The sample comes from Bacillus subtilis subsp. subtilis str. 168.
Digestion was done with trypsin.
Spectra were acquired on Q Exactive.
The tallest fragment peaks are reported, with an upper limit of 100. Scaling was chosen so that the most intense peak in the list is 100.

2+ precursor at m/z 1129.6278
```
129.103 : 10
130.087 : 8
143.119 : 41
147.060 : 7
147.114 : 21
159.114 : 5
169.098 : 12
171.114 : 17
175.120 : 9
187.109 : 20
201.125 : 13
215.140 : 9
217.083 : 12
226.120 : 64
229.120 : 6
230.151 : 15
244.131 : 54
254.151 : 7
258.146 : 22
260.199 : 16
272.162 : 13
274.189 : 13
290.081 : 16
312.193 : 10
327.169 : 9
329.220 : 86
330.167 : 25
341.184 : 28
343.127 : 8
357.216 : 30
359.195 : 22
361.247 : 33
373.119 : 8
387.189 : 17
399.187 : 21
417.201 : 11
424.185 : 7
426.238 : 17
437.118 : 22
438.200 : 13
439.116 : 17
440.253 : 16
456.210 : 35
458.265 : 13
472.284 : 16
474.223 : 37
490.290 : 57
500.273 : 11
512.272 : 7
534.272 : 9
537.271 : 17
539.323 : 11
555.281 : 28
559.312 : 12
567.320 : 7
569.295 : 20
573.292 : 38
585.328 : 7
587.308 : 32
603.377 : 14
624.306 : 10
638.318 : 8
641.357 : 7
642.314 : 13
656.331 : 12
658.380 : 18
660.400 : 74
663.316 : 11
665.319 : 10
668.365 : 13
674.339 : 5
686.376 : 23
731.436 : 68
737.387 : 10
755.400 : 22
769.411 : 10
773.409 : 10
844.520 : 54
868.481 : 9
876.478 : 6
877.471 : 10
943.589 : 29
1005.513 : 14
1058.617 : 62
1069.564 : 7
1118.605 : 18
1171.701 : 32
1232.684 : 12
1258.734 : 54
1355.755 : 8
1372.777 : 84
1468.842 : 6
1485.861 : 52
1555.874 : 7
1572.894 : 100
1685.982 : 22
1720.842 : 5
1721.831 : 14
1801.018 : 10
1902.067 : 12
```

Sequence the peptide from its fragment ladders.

In neutral form, the 2+ precursor at m/z 1129.6278 has a mass of 2257.241 Da.

Beginning at water plus a proton (19.018), read the y ions from the C-terminus:
y1 147.114: +128.096 = K
y2 260.199: +113.085 = L/I
y3 361.247: +101.048 = T
y4 490.290: +129.043 = E
y5 603.377: +113.087 = L/I
y6 660.400: +57.023 = G
y7 731.436: +71.036 = A
y8 844.520: +113.084 = L/I
y9 943.589: +99.069 = V
y10 1058.617: +115.028 = D
y11 1171.701: +113.084 = L/I
y12 1258.734: +87.033 = S
y13 1372.777: +114.043 = N
y14 1485.861: +113.084 = L/I
y15 1572.894: +87.033 = S
y16 1685.982: +113.088 = L/I
y17 1801.018: +115.036 = D
y18 1902.067: +101.049 = T
The gap from the last y ion to the whole peptide (MH+) is 356.18, which corresponds to an open gap

Reading the b ions from the N-terminus, with a proton (1.007) as the start:
b2 187.109: +186.102 = possibly S + V
b3 244.131: +57.022 = G
b4 357.216: +113.085 = L/I
b5 458.265: +101.049 = T
b6 573.292: +115.027 = D
b7 686.376: +113.084 = L/I
b8 773.409: +87.033 = S

So far the sequence reads (186.102 Da)GLTDLSLNSLDVLAGLETLK, with masses in place of the unread parts. L is written for L/I.

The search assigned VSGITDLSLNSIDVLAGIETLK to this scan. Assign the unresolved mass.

The gap of 186.102 is VS, calculated 186.100.
Calculated mass 2257.242 Da; observed 2257.241 Da.

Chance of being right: 0.99
Ions assigned: 147.11 (y1), 260.20 (y2), 361.25 (y3), 490.29 (y4), 603.38 (y5), 660.40 (y6), 731.44 (y7), 844.52 (y8), 943.59 (y9), 1058.62 (y10), 1171.70 (y11), 1258.73 (y12), 1372.78 (y13), 1485.86 (y14), 1572.89 (y15), 1685.98 (y16), 1801.02 (y17), 1902.07 (y18), 187.11 (b2), 244.13 (b3), 357.22 (b4), 458.27 (b5), 573.29 (b6), 686.38 (b7), 773.41 (b8), 129.10 (y1-H2O), 130.09 (y1-NH3), 472.28 (y4-H2O), 1355.76 (y13-NH3), 1468.84 (y14-NH3), 1555.87 (y15-NH3), 169.10 (b2-H2O), 226.12 (b3-H2O), 440.25 (b5-H2O), 555.28 (b6-H2O), 668.37 (b7-H2O), 755.40 (b8-H2O), 868.48 (b9-H2O), 1069.56 (b11-H2O), 159.11 (a2), 329.22 (a4), 658.38 (a7), 143.12 (internal GI-CO), 171.11 (internal GI), 201.13 (internal LS), 215.14 (internal IT), 217.08 (internal TD), 229.12 (internal DL), 254.15 (internal GIT-H2O), 258.15 (internal SGI), 272.16 (internal GIT), 330.17 (internal ITD), 359.20 (internal SGIT), 387.19 (internal GITD), 417.20 (internal TDLS)